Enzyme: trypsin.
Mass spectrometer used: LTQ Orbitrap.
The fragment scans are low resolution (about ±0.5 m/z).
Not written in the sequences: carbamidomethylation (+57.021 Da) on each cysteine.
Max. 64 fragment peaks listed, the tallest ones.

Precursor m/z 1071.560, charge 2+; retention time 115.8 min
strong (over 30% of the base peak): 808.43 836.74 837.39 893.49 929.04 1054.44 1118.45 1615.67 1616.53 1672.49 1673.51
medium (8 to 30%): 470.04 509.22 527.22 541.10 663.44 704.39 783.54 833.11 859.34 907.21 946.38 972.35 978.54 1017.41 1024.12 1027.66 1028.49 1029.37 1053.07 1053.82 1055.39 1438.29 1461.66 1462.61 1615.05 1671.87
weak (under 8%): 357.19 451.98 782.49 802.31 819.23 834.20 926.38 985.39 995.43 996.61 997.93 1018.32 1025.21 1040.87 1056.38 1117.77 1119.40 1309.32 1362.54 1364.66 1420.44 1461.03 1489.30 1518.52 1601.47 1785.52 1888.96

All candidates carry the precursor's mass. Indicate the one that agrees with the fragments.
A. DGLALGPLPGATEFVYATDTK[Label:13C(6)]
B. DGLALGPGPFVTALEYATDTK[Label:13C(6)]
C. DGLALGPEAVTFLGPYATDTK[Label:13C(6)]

B
Matching the b and y ions to the spectrum gives 18 for A, 25 for B and 19 for C.

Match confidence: very high
Fragment ions: y16 1672.49, y15 1615.67, y16²⁺ 836.74, y15+i 1616.53, y15²⁺ 808.43, y17²⁺ 893.49, y16+i 1673.51, y18²⁺ 929.04, y10 1118.45, y13 1461.66, y6 704.39, y4 or b5 470.04, b6 527.22, y13+i 1462.61, y7 833.11, b6-H2O 509.22, b10-H2O 907.21, y8 946.38, y9 1017.41, y5 541.10, y10+i 1119.40, b4 357.19, y19²⁺ 985.39, b16 1601.47, b19 1888.96, y12 1364.66, b15-H2O 1420.44, y14 1518.52, y7+i 834.20, b14 1309.32